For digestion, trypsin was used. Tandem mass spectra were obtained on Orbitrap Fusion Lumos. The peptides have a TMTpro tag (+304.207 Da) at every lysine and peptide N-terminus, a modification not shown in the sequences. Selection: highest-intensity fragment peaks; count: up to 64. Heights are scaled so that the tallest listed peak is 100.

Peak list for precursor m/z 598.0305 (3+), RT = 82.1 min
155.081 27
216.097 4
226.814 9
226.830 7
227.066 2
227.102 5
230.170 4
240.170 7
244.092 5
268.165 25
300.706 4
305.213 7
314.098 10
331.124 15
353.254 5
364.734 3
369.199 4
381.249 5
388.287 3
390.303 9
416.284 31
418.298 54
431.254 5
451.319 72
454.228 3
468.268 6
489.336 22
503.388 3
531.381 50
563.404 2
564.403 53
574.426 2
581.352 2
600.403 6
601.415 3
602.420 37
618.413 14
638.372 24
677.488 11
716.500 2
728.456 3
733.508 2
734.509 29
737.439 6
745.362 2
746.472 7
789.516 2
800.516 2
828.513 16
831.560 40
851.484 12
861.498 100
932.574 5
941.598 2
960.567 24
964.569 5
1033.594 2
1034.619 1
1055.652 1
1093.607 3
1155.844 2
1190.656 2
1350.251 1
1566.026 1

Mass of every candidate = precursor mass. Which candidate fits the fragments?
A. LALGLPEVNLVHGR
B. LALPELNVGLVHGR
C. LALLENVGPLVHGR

The answer is LALPELNVGLVHGR, option B. Looking at matched b and y ions, we get 7 for A, 14 for B and 7 for C.

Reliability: very strong, 99%
Marked peaks: {"whole tag": 305.213, "y3": 369.199, "a1": 390.303, "b1": 418.298, "internal PELN": 454.228, "y4": 468.268, "b2": 489.336, "a3": 574.426, "y5": 581.352, "b3": 602.420, "y6": 638.372, "y7": 737.439, "a5": 800.516, "b5": 828.513, "y8": 851.484, "b6": 941.598, "y9": 964.569, "y10": 1093.607, "y11": 1190.656}
Probably co-isolated: IISQDVPGLLK, 3+, precursor 597.71. Ions: y1 451.319, b2 531.381, y2 564.403, b3 618.413, y3 677.488, y4 734.509, b4 746.472, y5 831.560, b5 861.498, b6 960.567